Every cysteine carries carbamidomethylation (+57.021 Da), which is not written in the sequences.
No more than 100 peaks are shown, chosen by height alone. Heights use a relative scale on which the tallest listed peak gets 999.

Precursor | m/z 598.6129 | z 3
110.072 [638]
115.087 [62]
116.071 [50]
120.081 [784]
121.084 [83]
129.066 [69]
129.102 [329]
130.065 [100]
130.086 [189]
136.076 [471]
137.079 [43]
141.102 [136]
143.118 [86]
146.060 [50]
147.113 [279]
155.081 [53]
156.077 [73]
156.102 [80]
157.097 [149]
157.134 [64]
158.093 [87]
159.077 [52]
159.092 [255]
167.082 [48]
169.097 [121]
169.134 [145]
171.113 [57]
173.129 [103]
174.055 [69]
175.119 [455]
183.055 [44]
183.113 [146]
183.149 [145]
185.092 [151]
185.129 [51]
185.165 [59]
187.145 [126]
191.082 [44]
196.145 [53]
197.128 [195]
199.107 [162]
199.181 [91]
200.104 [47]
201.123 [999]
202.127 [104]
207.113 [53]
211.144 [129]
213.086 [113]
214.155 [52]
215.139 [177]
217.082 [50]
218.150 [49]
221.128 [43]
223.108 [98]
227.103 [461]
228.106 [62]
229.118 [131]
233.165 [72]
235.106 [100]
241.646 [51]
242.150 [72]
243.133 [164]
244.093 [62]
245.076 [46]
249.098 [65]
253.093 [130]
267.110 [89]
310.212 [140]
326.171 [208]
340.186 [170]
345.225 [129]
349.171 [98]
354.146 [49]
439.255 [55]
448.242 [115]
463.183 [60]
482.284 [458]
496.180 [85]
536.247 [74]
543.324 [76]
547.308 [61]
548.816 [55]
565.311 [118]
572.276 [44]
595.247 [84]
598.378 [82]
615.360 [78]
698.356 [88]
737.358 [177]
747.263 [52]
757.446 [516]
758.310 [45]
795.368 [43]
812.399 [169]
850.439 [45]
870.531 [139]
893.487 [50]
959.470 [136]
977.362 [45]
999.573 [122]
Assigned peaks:
imm. H 110.07
imm. Y 136.08
imm. Y M+1 137.08
y_1-NH3 158.09
imm. W 159.09
y_1 175.12
b_2 253.09
b_4 496.18
y_4 565.31
b_5 595.25
y_6 737.36
b_6 758.31
y_7 850.44
Interpretation: DHDQVYWLGDLNYR [0.99]
Modified residues: none
Formula: C81H112N22O25
Calculated mass: 1792.8169 Da
Precursor mass error: -0.0 ppm
Share of listed intensity explained: 19%
Cleavages seen: 8 of 13
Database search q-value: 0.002
From protein: phosphoinositide 5-phosphatase (LOC118273109, A0A2H1VXR7)
Protein positions: 368-381
Precursor neutral mass: 1792.817 Da

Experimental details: Organisms in this study: Spodoptera frugiperda and Trichoplusia ni. The sample: strain: Sf21; material: cells; extract: tryptic peptides, high pH reversed-phase prefractionated; method: MaxQuant Andromeda peak list, HCD FTMS. The peptides result from digestion with trypsin. Charge deconvolution was applied to those fragments whose charge was readable.